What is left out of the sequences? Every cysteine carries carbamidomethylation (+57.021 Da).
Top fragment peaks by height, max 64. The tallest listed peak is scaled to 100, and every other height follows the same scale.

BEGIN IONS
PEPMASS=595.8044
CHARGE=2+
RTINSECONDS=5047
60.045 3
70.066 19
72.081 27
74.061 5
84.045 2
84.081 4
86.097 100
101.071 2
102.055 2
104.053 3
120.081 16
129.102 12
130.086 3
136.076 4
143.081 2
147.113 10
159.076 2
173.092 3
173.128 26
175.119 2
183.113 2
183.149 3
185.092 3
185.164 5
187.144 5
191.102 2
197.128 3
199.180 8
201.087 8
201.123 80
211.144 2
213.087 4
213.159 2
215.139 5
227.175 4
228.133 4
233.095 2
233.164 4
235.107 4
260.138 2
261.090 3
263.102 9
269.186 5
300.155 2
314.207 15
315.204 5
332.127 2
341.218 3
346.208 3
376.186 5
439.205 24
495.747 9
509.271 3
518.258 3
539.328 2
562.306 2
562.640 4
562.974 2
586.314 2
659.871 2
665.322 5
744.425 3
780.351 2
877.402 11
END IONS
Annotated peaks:
60.045: a1
70.066: imm(P)
84.045: imm(Q-17)
84.081: imm(K-17)
86.097: imm(L/I)
101.071: imm(Q)
120.081: imm(F)
129.102: y1-18
130.086: y1-17
147.113: y1
173.128: a2
183.113: b2-18
183.149: int LP-28
185.092: int PD-28
199.180: int LL-28
201.123: b2
211.144: int LP
213.087: int PD
227.175: int LL
235.107: int DF-28
263.102: int DF
314.207: b3
346.208: y3
439.205: y8(2+)
495.747: y9(2+)
518.258: y5
665.322: y6
780.351: y7
877.402: y8
Likeliest peptide: SLLPDFGDAQK
Confidence in the match: almost certain, 99%
Calculated monoisotopic mass: 1189.5979 Da
Matched intensity: 74%
Bond coverage: 7 of 10
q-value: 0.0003
From protein: Malate dehydrogenase (Oxaloacetate-decarboxylating) (CNAG_04326, J9VRH6)
Protein's organism: Cryptococcus neoformans
Order not shown by the fragments: S1-L2, G7-D8, A9-Q10

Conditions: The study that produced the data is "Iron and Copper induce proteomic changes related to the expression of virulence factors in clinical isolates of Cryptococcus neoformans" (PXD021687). Source organism: Cryptococcus neoformans VNI. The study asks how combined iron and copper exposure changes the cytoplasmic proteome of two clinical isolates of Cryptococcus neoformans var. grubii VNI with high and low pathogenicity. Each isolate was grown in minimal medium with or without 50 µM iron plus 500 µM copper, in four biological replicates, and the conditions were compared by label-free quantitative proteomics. Enzyme used for proteolysis: trypsin. Instrument of acquisition: Q Exactive HF.